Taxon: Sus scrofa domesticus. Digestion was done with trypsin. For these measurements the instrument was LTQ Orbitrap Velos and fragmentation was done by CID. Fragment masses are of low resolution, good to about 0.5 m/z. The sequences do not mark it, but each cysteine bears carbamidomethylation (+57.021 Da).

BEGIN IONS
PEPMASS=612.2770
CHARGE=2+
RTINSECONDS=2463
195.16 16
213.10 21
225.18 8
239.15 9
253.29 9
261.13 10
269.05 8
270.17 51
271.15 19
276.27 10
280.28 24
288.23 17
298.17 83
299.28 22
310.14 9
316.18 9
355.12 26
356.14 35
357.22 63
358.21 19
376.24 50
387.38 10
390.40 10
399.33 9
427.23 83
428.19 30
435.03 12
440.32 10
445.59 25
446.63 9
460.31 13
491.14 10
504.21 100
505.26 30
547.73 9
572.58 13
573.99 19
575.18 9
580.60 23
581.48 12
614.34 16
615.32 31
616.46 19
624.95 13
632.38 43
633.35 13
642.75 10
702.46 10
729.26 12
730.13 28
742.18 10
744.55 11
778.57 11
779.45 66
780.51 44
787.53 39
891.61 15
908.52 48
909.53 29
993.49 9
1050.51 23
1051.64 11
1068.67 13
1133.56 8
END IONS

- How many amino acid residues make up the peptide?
  A total of 9 residues.

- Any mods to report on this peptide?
  No modifications to list.

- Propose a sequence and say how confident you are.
  EWEFQKYGH 99%

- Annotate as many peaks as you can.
  y4 at 504.21, b3-H2O at 427.23, b2-H2O at 298.17, y6 at 779.45, y3 at 376.24, y7 at 908.52, y5 at 632.38, y5-NH3 at 615.32, y4 isotope at 505.26, b3-H2O isotope at 428.19, y7 isotope at 909.53, b8-H2O at 1050.51, y2 at 213.10, a2 at 288.23, y2-H2O at 195.16, b8 at 1068.67, y5 isotope at 633.35, b8-H2O isotope at 1051.64, y6++ at 390.40, b2 at 316.18, b7-H2O at 993.49